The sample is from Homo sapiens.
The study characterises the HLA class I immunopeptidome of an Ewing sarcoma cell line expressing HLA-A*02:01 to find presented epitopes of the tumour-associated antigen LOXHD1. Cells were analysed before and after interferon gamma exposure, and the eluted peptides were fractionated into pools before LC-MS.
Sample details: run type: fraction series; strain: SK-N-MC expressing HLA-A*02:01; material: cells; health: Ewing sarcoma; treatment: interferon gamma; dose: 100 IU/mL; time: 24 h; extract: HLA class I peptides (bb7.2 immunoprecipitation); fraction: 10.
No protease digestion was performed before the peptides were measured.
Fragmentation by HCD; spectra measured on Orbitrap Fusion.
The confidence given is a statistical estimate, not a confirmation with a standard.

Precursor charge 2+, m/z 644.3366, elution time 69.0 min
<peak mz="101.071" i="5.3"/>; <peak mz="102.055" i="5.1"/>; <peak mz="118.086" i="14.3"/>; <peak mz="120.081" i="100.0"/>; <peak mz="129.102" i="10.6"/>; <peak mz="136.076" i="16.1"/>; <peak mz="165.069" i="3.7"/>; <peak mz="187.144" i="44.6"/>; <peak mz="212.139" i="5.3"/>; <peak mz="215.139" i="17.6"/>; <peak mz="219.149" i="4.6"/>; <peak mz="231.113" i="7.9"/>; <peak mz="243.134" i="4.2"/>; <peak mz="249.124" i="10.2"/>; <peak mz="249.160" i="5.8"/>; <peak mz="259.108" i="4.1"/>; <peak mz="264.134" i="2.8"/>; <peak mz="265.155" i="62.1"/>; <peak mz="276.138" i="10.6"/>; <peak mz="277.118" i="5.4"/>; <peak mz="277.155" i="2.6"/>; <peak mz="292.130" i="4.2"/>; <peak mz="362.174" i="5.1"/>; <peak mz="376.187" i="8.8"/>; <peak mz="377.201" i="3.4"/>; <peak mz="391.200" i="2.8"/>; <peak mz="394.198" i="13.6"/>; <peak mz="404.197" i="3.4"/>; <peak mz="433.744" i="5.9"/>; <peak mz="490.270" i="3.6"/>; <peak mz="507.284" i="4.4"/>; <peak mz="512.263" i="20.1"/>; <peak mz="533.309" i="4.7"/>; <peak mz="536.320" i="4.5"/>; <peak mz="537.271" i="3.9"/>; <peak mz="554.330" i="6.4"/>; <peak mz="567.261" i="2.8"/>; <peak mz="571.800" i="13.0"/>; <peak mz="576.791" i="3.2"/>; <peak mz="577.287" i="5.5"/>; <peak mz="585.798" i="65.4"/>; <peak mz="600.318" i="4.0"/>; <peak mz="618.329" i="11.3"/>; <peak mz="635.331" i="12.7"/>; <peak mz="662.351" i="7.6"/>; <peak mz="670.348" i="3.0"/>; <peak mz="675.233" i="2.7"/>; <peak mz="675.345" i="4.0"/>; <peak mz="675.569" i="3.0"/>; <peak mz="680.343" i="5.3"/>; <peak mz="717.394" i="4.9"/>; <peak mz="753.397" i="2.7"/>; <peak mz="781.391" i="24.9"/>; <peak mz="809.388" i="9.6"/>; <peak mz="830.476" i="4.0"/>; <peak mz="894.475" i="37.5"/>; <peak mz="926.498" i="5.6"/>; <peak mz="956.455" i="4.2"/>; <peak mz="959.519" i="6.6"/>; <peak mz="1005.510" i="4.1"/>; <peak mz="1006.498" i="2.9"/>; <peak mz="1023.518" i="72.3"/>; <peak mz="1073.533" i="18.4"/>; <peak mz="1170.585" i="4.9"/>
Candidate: TLM(ox)KQYIEFV
How sure: very high, 99%
Alternative assignments: none close
Modifications: oxidation on M3
Matched intensity: 88%
Bonds covered: 8 of 9
Protein: Ribonucleoside-diphosphate reductase subunit M2 (RRM2, P31350)
Organism: Homo sapiens
Residues the ladder does not order: T1-L2
Ion assignments: imm(F) = 120.081 | b8 = 1023.518 | b9++ = 585.798 | y2 = 265.155 | a2 = 187.144 | b7 = 894.475 | b6 = 781.391 | b8++ = 512.263 | y8 = 1073.533 | b2 = 215.139 | imm(Y) = 136.076 | y1 = 118.086 | y3 = 394.198 | prec-H2O++ = 635.331 | b5 = 618.329 | internal M(ox)K = 276.138 | internal EF-CO = 249.124 | y3-H2O = 376.187 | b8-CH4SO = 959.519 | b5-CH4SO = 554.330 | internal YI-CO = 249.160 | y7 = 926.498 | b9-NH3++ = 577.287 | internal EF = 277.118 | imm(Q) = 101.071 | imm(E) = 102.055 | b3 = 362.174 | b6-CH4SO = 717.394 | b9 = 1170.585 | internal KQYI = 533.309 | y4 = 507.284 | internal QY = 292.130 | internal IE = 243.134 | b8-H2O = 1005.510 | internal EF-H2O = 259.108 | b5-H2O = 600.318 | b7-CH4SO = 830.476 | y8++ = 537.271 | b4 = 490.270 | internal M(ox)KQ = 404.197 | b9-H2O++ = 576.791 | y5 = 670.348 | b8-NH3 = 1006.498 | internal M(ox)KQY = 567.261 | internal QY-CO = 264.134 | b6++ = 391.200 | a6 = 753.397 | internal YI = 277.155